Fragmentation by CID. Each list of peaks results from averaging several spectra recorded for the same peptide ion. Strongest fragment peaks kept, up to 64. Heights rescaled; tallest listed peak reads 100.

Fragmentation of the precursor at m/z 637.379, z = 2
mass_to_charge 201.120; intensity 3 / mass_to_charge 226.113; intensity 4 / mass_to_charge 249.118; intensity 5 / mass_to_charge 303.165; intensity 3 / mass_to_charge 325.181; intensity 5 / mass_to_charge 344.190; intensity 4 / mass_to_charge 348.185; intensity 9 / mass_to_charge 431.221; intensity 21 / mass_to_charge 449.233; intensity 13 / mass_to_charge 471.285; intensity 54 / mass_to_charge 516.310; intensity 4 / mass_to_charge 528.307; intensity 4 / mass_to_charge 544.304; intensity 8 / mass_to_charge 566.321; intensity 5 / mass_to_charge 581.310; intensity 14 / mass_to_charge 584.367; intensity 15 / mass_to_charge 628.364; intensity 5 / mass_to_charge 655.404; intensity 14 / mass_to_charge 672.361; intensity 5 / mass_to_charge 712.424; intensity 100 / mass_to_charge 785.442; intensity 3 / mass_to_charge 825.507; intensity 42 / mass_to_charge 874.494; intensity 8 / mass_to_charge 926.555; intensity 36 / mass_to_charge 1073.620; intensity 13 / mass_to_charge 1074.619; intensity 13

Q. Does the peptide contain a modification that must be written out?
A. Nope.

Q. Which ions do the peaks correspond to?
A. y7 at 712.424; y4 at 471.285; y8 at 825.507; y9 at 926.555; b4-H2O at 431.221; y5 at 584.367; y6 at 655.404; b4 at 449.233; y10 13C at 1074.619; y10 at 1073.620; b3 at 348.185; b5-H2O at 544.304; PQV internal at 325.181; prec-H2O 2+ at 628.364; b7-H2O at 672.361; FT internal at 249.118; y10-H2O 2+ at 528.307; PQ internal at 226.113; b2 at 201.120; b8-H2O at 785.442

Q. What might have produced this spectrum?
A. SLFTIGALPQVK
Assignment confidence: high, 99%

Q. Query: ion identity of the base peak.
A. The peak at m/z 712.424 is y7: the last 7 residues (GALPQVK), charge 1+.

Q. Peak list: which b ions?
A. b2, b3 and b4.